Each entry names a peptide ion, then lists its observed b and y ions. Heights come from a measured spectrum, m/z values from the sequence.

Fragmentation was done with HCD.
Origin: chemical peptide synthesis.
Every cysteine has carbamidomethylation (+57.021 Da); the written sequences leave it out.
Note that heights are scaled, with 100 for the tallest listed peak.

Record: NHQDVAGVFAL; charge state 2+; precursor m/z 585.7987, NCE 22
{132.10, 8} y1
{203.14, 30} y2
{350.21, 25} y3
{361.66, 3} b7++
{411.20, 43} b8++
{449.28, 1} y4
{484.73, 87} b9++
{520.25, 57} b10++
{594.26, 7} b5
{665.30, 9} b6
{722.32, 15} b7
{821.39, 100} b8
{968.46, 48} b9
{1039.50, 15} b10

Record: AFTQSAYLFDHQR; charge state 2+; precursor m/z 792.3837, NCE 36
{175.12, 20} y1
{219.11, 31} b2
{303.18, 11} y2
{320.16, 9} b3
{408.21, 2} y6++
{440.24, 100} y3
{489.74, 2} y7++
{535.25, 2} b5
{555.26, 19} y4
{568.78, 2} y9++
{606.29, 2} b6
{641.30, 2} b11++
{702.33, 38} y5
{815.42, 38} y6
{978.48, 45} y7
{1049.52, 32} y8
{1136.55, 53} y9
{1264.61, 10} y10
{1365.65, 7} y11

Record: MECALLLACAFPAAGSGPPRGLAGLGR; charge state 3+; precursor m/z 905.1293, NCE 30
{175.12, 2} y1
{261.09, 6} b2
{421.12, 11} b3
{492.16, 11} b4
{497.30, 2} y10++
{525.81, 1} y11++
{597.84, 2} y13++
{605.24, 14} b5
{633.36, 2} y14++
{643.39, 2} y7
{717.40, 30} y16++
{718.33, 9} b6
{790.94, 22} y17++
{826.46, 23} y18++
{831.41, 4} b7
{902.45, 2} b8
{906.47, 59} y19++
{941.99, 100} y20++
{998.53, 74} y21++
{1055.07, 40} y22++
{1111.61, 14} y23++
{1147.13, 6} y24++
{1227.15, 4} y25++

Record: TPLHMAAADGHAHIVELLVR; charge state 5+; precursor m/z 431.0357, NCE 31
{175.12, 59} y1
{194.14, 2} y3++
{199.11, 3} b2
{250.68, 1} y4++
{274.19, 70} y2
{290.65, 2} b5++
{326.17, 2} b6++
{361.69, 2} b7++
{387.27, 86} y3
{437.54, 13} b13+++
{449.25, 14} b4
{500.36, 73} y4
{551.76, 16} b11++
{580.29, 6} b5
{587.28, 20} b12++
{622.37, 8} y11++
{629.40, 100} y5
{651.33, 7} b6
{655.81, 50} b13++
{679.88, 8} y12++
{712.35, 9} b14++
{715.40, 9} y13++
{722.37, 7} b7
{728.47, 31} y6
{750.92, 8} y14++
{786.44, 8} y15++
{841.55, 15} y7
{908.43, 3} b9
{965.45, 3} b10
{978.61, 10} y8
{1049.65, 6} y9
{1102.51, 2} b11
{1173.55, 15} b12

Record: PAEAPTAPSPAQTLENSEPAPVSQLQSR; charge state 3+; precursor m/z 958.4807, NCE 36
{169.10, 38} b2
{175.12, 14} y1
{262.15, 4} y2
{298.14, 27} b3
{369.18, 31} b4
{390.21, 4} y3
{457.76, 11} y8++
{466.23, 5} b5
{503.29, 10} y4
{638.31, 18} b7
{718.38, 33} y6
{817.45, 10} y7
{822.40, 10} b9
{914.51, 43} y8
{1082.60, 100} y10
{1211.64, 5} y11
{1298.67, 5} y12
{1332.68, 3} b14
{1412.71, 4} y13
{1541.76, 5} y14

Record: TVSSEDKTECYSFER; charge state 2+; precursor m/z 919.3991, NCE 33
{175.12, 20} y1
{201.12, 48} b2
{288.16, 16} b3
{304.16, 6} y2
{451.23, 7} y3
{538.26, 21} y4
{610.27, 20} y9++
{619.26, 4} b6
{667.79, 15} y10++
{701.33, 18} y5
{732.31, 9} y11++
{747.35, 5} b7
{775.83, 22} y12++
{819.34, 91} y13++
{848.40, 6} b8
{861.36, 37} y6
{868.88, 11} y14++
{990.40, 52} y7
{1091.45, 100} y8
{1219.54, 37} y9
{1334.57, 44} y10
{1463.61, 17} y11
{1550.64, 19} y12
{1637.67, 47} y13